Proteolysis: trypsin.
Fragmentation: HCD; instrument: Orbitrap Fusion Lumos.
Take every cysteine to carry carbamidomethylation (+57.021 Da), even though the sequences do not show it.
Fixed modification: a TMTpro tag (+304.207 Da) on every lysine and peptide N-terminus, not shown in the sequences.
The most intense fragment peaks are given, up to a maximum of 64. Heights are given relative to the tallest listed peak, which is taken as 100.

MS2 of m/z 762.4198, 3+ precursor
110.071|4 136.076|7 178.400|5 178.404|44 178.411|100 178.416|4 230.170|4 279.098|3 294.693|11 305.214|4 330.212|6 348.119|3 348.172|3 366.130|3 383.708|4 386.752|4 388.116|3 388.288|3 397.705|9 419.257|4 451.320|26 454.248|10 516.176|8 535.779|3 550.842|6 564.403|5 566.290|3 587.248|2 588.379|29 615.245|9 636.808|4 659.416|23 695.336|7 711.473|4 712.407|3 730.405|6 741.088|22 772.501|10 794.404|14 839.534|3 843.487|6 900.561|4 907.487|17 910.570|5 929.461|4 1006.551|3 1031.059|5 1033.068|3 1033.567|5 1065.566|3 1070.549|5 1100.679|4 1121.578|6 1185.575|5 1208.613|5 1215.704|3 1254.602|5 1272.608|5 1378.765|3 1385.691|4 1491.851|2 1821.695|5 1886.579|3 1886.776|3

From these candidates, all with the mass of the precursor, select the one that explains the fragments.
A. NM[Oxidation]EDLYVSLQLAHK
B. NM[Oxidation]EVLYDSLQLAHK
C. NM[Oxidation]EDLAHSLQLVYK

B, namely NM[Oxidation]EVLYDSLQLAHK. b and y ions matched in the spectrum: 16 for A, 22 for B and 4 for C.

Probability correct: 99%
Ions assigned:
- imm H, 110.07
- imm Y, 136.08
- y2++, 294.69
- whole tag, 305.21
- y3++, 330.21
- int. YDS-H2O, 348.12
- int. YDS, 366.13
- y4++, 386.75
- b1+, 419.26
- y1+, 451.32
- y7++, 550.84
- b2+, 566.29
- y2+, 588.38
- y3+, 659.42
- b3+, 695.34
- b4-CH4SO+, 730.41
- prec-CH4SO+++, 741.09
- y4+, 772.50
- b4+, 794.40
- b5-CH4SO+, 843.49
- y5+, 900.56
- b5+, 907.49
- b6-CH4SO+, 1006.55
- b6+, 1070.55
- y7+, 1100.68
- b7-CH4SO+, 1121.58
- b7+, 1185.58
- b8-CH4SO+, 1208.61
- y8+, 1215.70
- b8-H2O+, 1254.60
- b8+, 1272.61
- y9+, 1378.77
- b9+, 1385.69
- y10+, 1491.85